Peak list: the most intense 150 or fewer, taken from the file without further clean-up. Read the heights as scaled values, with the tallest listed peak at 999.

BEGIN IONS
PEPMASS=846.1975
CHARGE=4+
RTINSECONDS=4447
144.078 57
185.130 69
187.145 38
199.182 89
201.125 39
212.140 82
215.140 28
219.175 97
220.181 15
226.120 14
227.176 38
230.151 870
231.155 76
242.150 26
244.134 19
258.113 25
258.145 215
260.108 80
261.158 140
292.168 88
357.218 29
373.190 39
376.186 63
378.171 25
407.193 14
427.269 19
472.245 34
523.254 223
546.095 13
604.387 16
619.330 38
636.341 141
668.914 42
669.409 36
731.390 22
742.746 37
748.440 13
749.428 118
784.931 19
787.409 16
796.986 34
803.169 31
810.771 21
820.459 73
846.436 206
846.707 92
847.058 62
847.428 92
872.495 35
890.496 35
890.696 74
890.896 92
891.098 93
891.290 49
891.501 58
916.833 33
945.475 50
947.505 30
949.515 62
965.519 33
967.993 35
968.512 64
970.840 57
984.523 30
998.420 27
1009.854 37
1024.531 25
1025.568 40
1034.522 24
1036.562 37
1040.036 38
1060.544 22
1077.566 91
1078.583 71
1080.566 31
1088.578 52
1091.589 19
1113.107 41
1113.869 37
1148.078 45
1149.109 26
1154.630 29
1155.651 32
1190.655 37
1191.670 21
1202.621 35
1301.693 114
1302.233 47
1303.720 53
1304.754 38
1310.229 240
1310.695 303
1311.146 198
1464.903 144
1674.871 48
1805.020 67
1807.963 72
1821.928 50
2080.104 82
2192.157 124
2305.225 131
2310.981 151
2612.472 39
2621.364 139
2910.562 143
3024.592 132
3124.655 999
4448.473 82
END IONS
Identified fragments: 185.130 internal-AL | 199.182 internal-LL-CO | 227.176 internal-LL | 230.151 a2 | 231.155 a2 M+1 | 242.150 internal-QL | 244.134 y2-NH3 | 258.113 internal-EQ | 258.145 b2 | 261.158 y2 | 292.168 internal-YK | 357.218 b3 | 376.186 y3 | 378.171 internal-VDY | 407.193 internal-DYK | 472.245 b4 | 523.254 y4 | 636.341 y5 | 731.390 b18^3+ | 749.428 y6 | 784.931 y13^2+ | 820.459 y7 | 949.515 y8 | 968.512 y16-H2O^2+ | 1040.036 b17^2+ | 1060.544 y9-NH3 | 1077.566 y9 | 1190.655 y10 | 1202.621 b10 | 1301.693 y22-NH3^2+ | 1303.720 y11 | 1807.963 y15-NH3 | 2192.157 b18 | 2305.225 b19 | 2910.562 y24 | 3124.655 y26
Sequence: [+57.0215]-SIVDYKPNLDLLEQQHQLIQEALIFDNK
Reliability: 75%
Other candidates: other - 25%
Measured neutral mass: 3380.761 Da

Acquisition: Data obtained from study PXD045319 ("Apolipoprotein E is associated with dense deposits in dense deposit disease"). The sample was obtained from Homo sapiens. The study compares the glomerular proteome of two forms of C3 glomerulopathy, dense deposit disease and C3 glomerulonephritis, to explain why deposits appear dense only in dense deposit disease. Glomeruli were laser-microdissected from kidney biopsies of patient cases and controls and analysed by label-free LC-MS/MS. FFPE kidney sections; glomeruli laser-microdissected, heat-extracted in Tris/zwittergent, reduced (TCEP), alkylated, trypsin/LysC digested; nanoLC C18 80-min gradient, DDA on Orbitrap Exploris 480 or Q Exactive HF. The sample: material: laser-microdissected glomeruli (FFPE kidney biopsy); clinical group: C3 glomerulonephritis. The protease used was trypsin.